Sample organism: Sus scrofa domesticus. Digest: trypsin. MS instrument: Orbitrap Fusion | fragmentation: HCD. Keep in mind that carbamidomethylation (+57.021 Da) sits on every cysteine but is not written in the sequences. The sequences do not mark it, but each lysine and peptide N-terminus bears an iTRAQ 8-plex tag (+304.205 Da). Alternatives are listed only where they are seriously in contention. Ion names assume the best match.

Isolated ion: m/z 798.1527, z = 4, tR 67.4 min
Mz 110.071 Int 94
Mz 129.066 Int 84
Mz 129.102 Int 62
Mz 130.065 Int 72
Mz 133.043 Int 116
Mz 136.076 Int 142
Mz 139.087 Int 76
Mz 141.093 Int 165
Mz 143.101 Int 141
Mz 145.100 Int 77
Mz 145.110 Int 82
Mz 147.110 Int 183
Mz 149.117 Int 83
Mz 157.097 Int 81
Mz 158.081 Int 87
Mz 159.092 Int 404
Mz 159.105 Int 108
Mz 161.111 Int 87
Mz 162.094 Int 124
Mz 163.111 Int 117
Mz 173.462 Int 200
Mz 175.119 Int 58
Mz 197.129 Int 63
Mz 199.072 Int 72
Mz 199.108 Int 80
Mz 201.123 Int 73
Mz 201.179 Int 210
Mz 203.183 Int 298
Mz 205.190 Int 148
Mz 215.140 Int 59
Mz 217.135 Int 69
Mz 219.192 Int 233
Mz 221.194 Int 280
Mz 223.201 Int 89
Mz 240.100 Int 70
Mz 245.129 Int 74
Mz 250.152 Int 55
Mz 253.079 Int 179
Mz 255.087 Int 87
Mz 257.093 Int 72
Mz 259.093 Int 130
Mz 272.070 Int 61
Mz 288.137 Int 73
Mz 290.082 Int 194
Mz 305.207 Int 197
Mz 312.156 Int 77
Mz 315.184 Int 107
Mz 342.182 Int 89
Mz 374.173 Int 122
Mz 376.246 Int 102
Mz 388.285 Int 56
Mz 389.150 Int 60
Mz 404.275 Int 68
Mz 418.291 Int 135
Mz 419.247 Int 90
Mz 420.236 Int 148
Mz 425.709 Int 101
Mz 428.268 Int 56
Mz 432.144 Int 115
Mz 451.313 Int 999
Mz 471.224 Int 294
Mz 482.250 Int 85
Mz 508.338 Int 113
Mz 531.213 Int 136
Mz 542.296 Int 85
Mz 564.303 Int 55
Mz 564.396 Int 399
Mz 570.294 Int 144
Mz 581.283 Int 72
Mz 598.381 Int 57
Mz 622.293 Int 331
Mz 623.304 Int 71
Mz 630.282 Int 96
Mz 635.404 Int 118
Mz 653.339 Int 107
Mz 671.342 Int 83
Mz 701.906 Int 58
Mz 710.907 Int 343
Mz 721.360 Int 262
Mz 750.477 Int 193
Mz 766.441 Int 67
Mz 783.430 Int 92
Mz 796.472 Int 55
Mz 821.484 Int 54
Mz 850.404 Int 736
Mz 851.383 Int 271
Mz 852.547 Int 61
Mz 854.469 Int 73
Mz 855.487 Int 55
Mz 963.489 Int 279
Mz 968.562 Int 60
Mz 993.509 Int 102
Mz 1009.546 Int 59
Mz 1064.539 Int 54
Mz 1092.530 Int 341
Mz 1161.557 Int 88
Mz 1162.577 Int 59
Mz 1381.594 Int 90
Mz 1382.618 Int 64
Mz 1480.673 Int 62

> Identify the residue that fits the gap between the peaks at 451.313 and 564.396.
The gap comes to 113.083. The residue that fits is leucine or isoleucine (L/I), residue mass 113.084.

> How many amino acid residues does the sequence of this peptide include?
The peptide is 22 residues long.

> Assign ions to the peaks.
C(cam) immonium 133.043
W immonium 159.092
int VMG 288.137
b1 420.236
y1 451.313
y2 564.396
b3 622.293
y9-H2O^2+ 701.906
y9^2+ 710.907
b4 721.360
y3 750.477
b5 850.404
b6 963.489
a7 1064.539
b7 1092.530
b9 1381.594
b10 1480.673

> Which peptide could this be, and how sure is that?
DSDVELECEVMGTPPFEVTWLK (99%)

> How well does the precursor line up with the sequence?
Theory gives m/z 798.1541; the error is then -1.7 ppm.

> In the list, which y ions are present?
y1, y2, y3 and y9.

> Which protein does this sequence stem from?
Titin (A0A480SN35), residues 436 to 457.

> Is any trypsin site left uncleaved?
No, none.